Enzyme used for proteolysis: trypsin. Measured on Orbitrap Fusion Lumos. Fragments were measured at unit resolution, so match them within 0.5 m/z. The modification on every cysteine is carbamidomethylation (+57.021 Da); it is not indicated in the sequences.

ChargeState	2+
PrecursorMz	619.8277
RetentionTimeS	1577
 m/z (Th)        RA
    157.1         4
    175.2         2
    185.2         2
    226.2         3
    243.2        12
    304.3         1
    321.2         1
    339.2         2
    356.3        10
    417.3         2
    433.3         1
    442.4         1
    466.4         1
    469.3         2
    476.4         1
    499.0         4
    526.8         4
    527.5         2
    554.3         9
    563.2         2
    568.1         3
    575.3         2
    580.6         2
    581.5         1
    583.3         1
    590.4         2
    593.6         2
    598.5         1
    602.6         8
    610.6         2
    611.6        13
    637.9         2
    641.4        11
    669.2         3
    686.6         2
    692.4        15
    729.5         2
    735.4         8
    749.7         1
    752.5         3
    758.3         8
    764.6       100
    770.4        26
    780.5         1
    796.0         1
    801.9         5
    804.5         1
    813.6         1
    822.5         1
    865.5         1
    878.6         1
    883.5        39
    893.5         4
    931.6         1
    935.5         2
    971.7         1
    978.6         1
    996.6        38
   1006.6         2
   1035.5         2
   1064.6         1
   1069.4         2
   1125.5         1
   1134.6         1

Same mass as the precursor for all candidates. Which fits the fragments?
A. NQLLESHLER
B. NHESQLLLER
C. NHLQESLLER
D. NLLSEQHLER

Best fit: A

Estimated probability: 0.99
Peaks accounted for:
157.1 y(1)-H2O
226.2 b(2)-NH3
243.2 b(2)
339.2 b(3)-NH3
356.3 b(3)
499.0 y(8)(2+)
554.3 y(4)
611.6 precursor-NH3(2+)
641.4 y(5)
752.5 y(6)-H2O
770.4 y(6)
883.5 y(7)
996.6 y(8)